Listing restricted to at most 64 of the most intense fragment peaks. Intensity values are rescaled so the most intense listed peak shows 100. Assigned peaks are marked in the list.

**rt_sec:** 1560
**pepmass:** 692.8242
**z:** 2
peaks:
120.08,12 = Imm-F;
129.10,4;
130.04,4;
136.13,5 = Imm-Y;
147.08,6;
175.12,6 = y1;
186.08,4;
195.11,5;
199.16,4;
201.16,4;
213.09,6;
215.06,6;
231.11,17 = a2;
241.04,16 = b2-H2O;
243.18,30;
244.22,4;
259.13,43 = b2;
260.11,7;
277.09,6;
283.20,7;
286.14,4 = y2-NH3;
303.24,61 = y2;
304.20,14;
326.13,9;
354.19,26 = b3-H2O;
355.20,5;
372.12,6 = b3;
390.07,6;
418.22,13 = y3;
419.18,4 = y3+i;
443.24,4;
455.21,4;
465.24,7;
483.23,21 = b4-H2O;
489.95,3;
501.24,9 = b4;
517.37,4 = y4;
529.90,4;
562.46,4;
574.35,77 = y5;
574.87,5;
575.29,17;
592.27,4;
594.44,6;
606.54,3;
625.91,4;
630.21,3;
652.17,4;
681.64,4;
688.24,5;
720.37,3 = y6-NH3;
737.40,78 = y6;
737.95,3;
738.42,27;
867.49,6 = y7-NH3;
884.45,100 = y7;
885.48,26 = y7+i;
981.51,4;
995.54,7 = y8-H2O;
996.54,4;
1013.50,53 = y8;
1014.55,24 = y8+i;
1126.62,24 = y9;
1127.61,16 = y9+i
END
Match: EELEFYGVDQR (prob. 99%)
Elemental formula: C61H89N15O22; Backbone bonds with an ion: 9 of 10; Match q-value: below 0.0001; From protein: 5-formaminoimidazole-4-carboxamide-1-(beta)-D-ribofuranosyl 5'-monophosphate synthetase (purP, A9A1D3); Location: 198-208

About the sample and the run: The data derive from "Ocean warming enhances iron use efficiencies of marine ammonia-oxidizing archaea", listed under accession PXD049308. The specimen is from Nitrosopumilus maritimus SCM1. The digesting enzyme was trypsin. The instrument in this experiment was Orbitrap Fusion. Fragment masses are of low resolution, good to about 0.5 m/z.